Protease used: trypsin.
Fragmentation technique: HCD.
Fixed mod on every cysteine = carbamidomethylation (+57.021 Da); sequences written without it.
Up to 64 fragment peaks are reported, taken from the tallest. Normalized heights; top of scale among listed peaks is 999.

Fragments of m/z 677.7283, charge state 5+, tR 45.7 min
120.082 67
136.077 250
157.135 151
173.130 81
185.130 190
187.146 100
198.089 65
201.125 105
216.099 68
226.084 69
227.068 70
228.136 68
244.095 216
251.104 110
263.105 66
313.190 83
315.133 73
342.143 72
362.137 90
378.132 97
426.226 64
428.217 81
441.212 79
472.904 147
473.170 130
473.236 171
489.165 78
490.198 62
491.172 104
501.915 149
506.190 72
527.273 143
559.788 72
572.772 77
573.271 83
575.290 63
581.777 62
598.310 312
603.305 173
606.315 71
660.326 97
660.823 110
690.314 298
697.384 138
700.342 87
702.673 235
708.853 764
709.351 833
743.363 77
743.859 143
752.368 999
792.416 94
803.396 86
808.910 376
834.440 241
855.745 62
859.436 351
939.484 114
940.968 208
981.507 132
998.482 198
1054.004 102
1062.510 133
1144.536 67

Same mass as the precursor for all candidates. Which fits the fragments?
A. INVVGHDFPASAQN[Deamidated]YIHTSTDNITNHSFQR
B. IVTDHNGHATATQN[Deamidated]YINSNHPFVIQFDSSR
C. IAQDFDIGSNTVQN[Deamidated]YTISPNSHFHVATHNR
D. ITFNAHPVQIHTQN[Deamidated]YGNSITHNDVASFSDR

IAQDFDIGSNTVQN[Deamidated]YTISPNSHFHVATHNR, labeled C. b and y ion matches: 1 for A, 2 for B, 24 for C and 0 for D.

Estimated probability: 0.95
Fragment assignments: immonium F 120.082, immonium Y 136.077, a2 157.135, internal-TV-CO 173.130, b2 185.130, internal-NT-H2O 198.089, internal-TV 201.125, internal-NT 216.099, internal-VQ 228.136, internal-QD 244.095, internal-DF 263.105, b3 313.190, internal-AQD 315.133, internal-DFD 378.132, y3 426.226, b4 428.217, y12³⁺ 472.904, y12³⁺ iso1 473.236, y13³⁺ 501.915, internal-QDFD 506.190, y4 527.273, y9²⁺ 559.788, b5 575.290, y5 598.310, y10²⁺ 603.305, y11²⁺ 660.326, y11²⁺ iso1 660.823, b6 690.314, y6 697.384, y12-NH3²⁺ 700.342, y12²⁺ 708.853, y12²⁺ iso1 709.351, y13-H2O²⁺ 743.363, y13-NH3²⁺ 743.859, y13²⁺ 752.368, b7 803.396, y14²⁺ 808.910, y7 834.440, y15²⁺ 859.436, y16²⁺ 940.968, y8 981.507, y17²⁺ 998.482, y18-NH3²⁺ 1054.004, y18²⁺ 1062.510, b11-H2O 1144.536